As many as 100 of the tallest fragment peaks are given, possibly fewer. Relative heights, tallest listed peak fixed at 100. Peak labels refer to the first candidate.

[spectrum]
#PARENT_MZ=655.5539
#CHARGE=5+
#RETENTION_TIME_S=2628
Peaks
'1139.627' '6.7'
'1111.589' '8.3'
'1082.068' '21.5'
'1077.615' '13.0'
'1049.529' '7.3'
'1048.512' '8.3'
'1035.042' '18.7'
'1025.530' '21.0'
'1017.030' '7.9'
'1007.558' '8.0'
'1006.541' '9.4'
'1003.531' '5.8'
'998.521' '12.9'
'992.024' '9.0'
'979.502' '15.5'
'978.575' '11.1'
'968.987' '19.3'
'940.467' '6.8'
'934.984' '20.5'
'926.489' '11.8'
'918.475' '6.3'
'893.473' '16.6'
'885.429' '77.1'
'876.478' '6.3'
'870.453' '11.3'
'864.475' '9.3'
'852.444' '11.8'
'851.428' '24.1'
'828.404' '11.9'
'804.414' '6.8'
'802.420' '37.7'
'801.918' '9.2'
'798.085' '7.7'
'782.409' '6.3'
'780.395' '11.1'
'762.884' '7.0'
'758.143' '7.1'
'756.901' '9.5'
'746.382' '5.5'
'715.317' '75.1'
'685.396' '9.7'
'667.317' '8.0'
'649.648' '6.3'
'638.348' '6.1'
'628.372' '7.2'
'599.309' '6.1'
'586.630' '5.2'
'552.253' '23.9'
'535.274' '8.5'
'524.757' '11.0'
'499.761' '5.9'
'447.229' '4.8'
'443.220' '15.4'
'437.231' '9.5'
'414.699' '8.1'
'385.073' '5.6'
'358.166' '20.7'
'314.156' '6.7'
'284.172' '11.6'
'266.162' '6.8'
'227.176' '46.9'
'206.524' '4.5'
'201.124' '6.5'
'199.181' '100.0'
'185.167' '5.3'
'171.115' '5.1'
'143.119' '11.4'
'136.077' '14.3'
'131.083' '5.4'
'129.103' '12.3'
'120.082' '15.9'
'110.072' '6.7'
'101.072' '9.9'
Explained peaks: y(2) = 284.172, y(3) = 437.231, y(4) = 552.253, y(5) = 715.317, y(5)^2 = 358.166, y(6) = 828.404, y(6)^2 = 414.699, y(7) = 885.429, y(7)^2 = 443.220, y(8) = 998.521, y(8)^2 = 499.761, y(9) = 1111.589, y(13)^2 = 756.901, y(15)^2 = 870.453, y(16)^2 = 934.984, y(18)^2 = 1035.042, b(2) = 227.176, b(8) = 893.473, b(9) = 1006.541, b(10) = 1077.615, b(20)^2 = 1082.068, y(1)-18 = 129.103, y(2)-18 = 266.162, y(16)-17^2 = 926.489, b(12)-17^2 = 638.348, a(2) = 199.181, internal-IG-28 = 143.119, internal-IG = 171.115, internal-SL = 201.124, immonium Q = 101.072, immonium H = 110.072, immonium Y = 136.077
Match: IILVDHSDLAQSLENLSKGELIGIYDH[+15.9949]HK - highly likely, 85%; IILVDHSDLAQSLENLSKGELIGIYDHH[+15.9949]K - less likely, 5%
Modifications: oxidation on H27 | Mass error: +8.9 ppm | Matched intensity: 62% | Bond coverage: 16 of 28 | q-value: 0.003 | Measured neutral mass: 3272.733 Da | Stretches of unproven order: L3-D8, S12-L13, N15-L16, S17-E20, H28-K29

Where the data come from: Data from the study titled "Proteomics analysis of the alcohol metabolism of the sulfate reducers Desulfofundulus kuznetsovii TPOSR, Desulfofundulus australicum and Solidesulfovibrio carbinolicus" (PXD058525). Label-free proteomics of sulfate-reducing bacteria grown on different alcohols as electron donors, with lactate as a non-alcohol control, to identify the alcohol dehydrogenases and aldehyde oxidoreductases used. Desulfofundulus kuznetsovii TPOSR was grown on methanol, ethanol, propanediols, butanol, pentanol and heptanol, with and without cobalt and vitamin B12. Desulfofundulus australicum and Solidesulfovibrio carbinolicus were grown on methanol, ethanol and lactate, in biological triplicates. Peptides were produced with trypsin as the protease. Instrument used: Orbitrap Exploris 480. Fragmentation used: HCD.